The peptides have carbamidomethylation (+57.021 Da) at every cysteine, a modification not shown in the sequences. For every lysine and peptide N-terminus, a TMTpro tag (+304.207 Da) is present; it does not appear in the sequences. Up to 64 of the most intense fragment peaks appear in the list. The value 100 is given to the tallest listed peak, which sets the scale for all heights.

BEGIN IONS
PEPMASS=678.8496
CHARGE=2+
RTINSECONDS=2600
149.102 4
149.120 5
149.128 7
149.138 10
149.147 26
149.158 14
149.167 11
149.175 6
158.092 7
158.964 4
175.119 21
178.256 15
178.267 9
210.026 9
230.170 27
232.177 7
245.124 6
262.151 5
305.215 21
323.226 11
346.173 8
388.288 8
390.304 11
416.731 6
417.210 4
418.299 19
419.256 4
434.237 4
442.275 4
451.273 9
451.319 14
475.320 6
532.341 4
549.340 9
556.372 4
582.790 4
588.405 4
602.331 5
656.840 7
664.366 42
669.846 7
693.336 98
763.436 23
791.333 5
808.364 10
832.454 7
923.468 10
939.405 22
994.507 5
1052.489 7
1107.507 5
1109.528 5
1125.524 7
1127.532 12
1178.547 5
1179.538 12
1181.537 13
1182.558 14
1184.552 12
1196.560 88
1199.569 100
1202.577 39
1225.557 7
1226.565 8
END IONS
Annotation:
158.092  y1-NH3
175.119  y1
245.124  y2-NH3
262.151  y2
305.215  cleaved tag
346.173  y3-NH3
390.304  a1
417.210  y4-NH3
418.299  b1
434.237  y4
549.340  b2
664.366  b3
669.846  prec-H2O²⁺
693.336  y6
763.436  b4
791.333  y7-NH3
808.364  y7
923.468  b5
939.405  y8
994.507  b6
Best match: LMDVCATSR
Probability correct: 99%
Elemental formula: C49[13C]7H98N14[15N]2O18S2
Calculated mass: 1355.6862 Da
Precursor error: -1.1 ppm
Explained intensity: 37%
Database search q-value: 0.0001
Source protein: Cyclin-dependent kinase 4 (Cdk4, P30285)
Protein positions: 74-82
Organism: Mus musculus
Measured neutral mass: 1355.685 Da

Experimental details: Source species: Mus musculus. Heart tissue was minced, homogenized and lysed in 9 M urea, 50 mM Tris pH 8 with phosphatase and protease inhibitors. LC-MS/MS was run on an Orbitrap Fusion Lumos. The protein sample was treated with trypsin for digestion. Instrument used: Orbitrap Fusion Lumos. Fragmentation used: HCD.